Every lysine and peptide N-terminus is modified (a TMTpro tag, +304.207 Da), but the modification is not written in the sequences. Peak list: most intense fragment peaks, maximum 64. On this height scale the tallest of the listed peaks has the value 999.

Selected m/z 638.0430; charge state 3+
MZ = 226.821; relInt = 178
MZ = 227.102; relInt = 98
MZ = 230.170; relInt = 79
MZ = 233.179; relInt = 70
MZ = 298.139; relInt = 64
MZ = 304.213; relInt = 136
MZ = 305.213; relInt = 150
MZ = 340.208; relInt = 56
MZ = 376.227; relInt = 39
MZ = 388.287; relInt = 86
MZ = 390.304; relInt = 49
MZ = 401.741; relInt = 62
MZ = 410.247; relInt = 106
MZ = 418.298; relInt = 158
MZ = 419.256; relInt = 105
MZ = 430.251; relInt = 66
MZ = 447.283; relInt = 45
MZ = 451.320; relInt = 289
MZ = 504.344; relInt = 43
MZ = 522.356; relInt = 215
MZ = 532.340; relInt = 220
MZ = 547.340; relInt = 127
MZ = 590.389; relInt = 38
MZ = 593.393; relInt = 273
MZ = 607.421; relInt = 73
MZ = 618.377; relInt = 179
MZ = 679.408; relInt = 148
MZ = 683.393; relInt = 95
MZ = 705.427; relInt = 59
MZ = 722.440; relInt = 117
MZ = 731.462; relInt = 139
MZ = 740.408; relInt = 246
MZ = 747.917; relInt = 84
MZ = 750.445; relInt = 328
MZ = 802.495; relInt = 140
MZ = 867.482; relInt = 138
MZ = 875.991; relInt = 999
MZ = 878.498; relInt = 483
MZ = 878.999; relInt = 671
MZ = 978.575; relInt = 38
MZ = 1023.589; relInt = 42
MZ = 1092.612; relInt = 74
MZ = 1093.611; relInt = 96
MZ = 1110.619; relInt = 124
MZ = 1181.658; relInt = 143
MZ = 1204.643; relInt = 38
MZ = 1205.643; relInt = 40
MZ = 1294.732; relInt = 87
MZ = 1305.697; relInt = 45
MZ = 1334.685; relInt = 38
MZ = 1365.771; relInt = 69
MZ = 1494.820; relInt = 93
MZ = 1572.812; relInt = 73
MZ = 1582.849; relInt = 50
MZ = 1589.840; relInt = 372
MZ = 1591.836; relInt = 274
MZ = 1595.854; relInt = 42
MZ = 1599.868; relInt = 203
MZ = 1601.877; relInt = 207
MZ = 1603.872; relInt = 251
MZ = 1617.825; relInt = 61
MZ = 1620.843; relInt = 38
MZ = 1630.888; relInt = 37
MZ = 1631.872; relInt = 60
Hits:
  LEALASFGPDRK [0.99]
Modified residues: only the fixed ones
Molecular formula: C74[13C]14H144N18[15N]4O24
Mass error: -0.2 ppm
Share of listed intensity explained: 29%
Cleavages seen: 10 of 11
Taxon: Bdellovibrio bacteriovorus
Ion assignments:
| m/z | ion |
|---|---|
| 304.213 | y2++ |
| 305.213 | cleaved tag |
| 390.304 | a1 |
| 401.741 | y4-NH3++ |
| 418.298 | b1 |
| 430.251 | y5-NH3++ |
| 451.320 | y1 |
| 547.340 | b2 |
| 607.421 | y2 |
| 618.377 | b3 |
| 683.393 | y10++ |
| 722.440 | y3 |
| 731.462 | b4 |
| 747.917 | y11++ |
| 802.495 | b5 |
| 1023.589 | y6 |
| 1092.612 | y7-H2O |
| 1093.611 | b8 |
| 1110.619 | y7 |
| 1181.658 | y8 |
| 1294.732 | y9 |
| 1305.697 | b10 |
| 1365.771 | y10 |
| 1494.820 | y11 |

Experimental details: organism=Bdellovibrio bacteriovorus HD100. Conditions of this sample: strain: HD100 and K-12 MG1655; material: cell pellet; genotype: wild type; medium: Ca/HEPES buffer. The peptides come from proteins digested with trypsin. Instrument: Orbitrap Fusion Lumos.